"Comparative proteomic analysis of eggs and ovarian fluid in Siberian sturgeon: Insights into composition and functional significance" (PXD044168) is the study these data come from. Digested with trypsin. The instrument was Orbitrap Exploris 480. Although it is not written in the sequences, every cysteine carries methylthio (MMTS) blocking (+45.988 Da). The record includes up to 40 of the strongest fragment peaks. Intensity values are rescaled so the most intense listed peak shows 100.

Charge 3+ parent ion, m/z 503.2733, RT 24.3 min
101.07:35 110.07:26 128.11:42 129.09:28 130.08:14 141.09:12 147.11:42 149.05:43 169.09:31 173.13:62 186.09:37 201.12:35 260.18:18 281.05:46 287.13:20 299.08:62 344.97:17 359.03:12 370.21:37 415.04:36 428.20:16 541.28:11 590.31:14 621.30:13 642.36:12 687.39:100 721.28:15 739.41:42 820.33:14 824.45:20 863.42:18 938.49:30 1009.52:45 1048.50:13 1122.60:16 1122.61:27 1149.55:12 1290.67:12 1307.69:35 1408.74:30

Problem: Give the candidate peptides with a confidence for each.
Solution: VTGQLANHPAMQIK
Certainty: very high

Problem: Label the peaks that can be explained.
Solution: 101.07 imm(Q), 110.07 imm(H), 130.08 y(1)-NH3, 173.13 a(2), 201.12 b(2), 287.13 internal TGQ, 370.21 internal GQLA, 428.20 internal PAMQ, 541.28 internal PAMQI, 687.39 y(6), 824.45 y(7), 938.49 y(8), 1009.52 y(9), 1122.61 y(10), 1290.67 y(12)-NH3, 1307.69 y(12), 1408.74 y(13)

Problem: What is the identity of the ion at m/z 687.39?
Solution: At m/z 687.39: y(6), corresponding to the last 6 residues (PAMQIK), charge 1+.

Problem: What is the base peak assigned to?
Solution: mz=687.39; ion=y(6); description=the last 6 residues (PAMQIK), charge 1+

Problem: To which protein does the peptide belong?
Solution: Vitellogenin (EOD39_12989, A0A662YPP2, Acipenser ruthenus), residues 1245 to 1258.

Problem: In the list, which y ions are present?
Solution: y6, y7, y8, y9, y10, y12 and y13.